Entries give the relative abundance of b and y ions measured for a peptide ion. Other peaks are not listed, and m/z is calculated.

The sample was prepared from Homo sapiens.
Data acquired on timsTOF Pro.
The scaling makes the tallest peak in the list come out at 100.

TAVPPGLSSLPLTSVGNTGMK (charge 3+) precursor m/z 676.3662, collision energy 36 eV
607.287 100 (y6); 894.435 64 (y9); 793.387 58 (y8); 552.790 55 (y11(2+)); 272.160 44 (b3)
1007.519 40 (y10); 706.355 40 (y7); 878.469 38 (y18(2+)); 436.222 34 (y4); 335.175 32 (y3)
550.265 31 (y5); 1104.572 26 (y11); 923.520 25 (b10); 636.372 22 (b7); 504.263 18 (y10(2+))
810.436 18 (b9); 466.266 16 (b5); 1391.720 16 (y14); 523.287 4 (b6)

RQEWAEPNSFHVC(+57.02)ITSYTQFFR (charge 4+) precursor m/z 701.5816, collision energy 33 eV
597.314 100 (y4); 414.210 92 (b3); 1066.997 69 (y17(2+)); 698.362 68 (y5); 741.350 59 (b12(2+))
800.369 55 (b6); 600.289 54 (b4); 549.752 51 (b9(2+)); 400.688 43 (b6(2+)); 322.187 42 (y2)
821.365 40 (b13(2+)); 474.732 39 (y7(2+)); 671.326 39 (b5); 691.815 39 (b11(2+)); 469.256 37 (y3)
623.286 36 (b10(2+)); 1053.479 36 (b17(2+)); 861.425 34 (y6); 877.907 33 (b14(2+)); 1049.505 29 (y8)
948.457 29 (y7); 953.949 28 (y15(2+)); 1002.475 25 (y16(2+)); 928.431 23 (b15(2+)); 711.348 16 (y11(2+))
779.877 8 (y12(2+)); 1245.565 4 (b10)

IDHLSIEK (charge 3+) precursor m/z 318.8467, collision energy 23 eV
366.177 100 (b3); 566.293 100 (b5); 389.239 89 (y3); 589.356 87 (y5); 476.271 70 (y4)

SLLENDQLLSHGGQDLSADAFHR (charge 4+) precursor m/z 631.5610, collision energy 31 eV
803.379 100 (y7); 749.345 73 (y14(2+)); 805.887 66 (y15(2+)); 804.387 66 (b15(2+)); 458.735 57 (y8(2+))
530.283 56 (y4); 926.458 50 (y17(2+)); 1031.490 42 (y9); 358.677 41 (y6(2+)); 1106.529 40 (b21(2+))
580.278 38 (y10(2+)); 682.844 37 (b13(2+)); 402.193 35 (y7(2+)); 916.464 35 (y8); 443.250 31 (b4)
312.178 29 (y2); 904.445 29 (b17(2+)); 516.249 28 (y9(2+)); 705.829 28 (y13(2+)); 716.347 28 (y6)
983.972 26 (y18(2+)); 201.123 25 (b2); 557.293 24 (b5); 1159.549 23 (y10); 862.429 23 (y16(2+))
459.246 21 (y3); 1273.592 21 (y12); 1040.993 17 (y19(2+)); 1307.659 17 (b12); 645.310 16 (y5)
314.207 4 (b3)